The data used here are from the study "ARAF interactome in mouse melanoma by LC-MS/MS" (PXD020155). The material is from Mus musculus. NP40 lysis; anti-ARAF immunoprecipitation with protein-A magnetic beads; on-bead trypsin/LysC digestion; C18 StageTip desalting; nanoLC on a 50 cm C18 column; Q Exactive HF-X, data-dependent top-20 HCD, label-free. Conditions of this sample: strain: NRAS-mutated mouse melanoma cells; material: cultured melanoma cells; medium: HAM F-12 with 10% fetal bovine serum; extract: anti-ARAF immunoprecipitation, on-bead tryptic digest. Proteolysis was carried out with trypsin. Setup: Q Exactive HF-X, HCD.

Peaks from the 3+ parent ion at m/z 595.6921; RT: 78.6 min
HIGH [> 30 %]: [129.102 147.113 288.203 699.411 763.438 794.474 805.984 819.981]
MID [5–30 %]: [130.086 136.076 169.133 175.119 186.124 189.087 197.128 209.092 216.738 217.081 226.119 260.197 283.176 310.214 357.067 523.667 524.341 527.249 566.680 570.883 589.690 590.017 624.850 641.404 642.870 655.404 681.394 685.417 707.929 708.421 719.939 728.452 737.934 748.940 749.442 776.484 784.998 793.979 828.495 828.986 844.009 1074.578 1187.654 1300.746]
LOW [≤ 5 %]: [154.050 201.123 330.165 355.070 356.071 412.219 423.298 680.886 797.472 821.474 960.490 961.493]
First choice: SELSLDRLRTLLQLK
ID confidence: confident
PTMs: none
Formula: C78H141N23O24
Matched intensity: 51%
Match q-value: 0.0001
Protein: DNA-directed RNA polymerase I subunit RPA1 (Polr1a, O35134)
Neutral mass: 1784.054 Da
Order not fixed by the main ion series: S4-D6, R7-L11
Annotation: [(129.10, "y1-H2O"), (130.09, "y1-NH3"), (147.11, "y1"), (189.09, "a2"), (201.12, "int(LS)"), (217.08, "b2"), (260.20, "y2"), (330.17, "b3"), (523.67, "y13+++"), (566.68, "y14+++"), (570.88, "y9++"), (589.69, "precursor-H2O+++"), (590.02, "precursor-NH3+++"), (642.87, "b11++"), (699.41, "b12++"), (719.94, "y12-NH3++"), (728.45, "y12++"), (763.44, "b13++"), (776.48, "y13-NH3++"), (785.00, "y13++"), (819.98, "b14++")]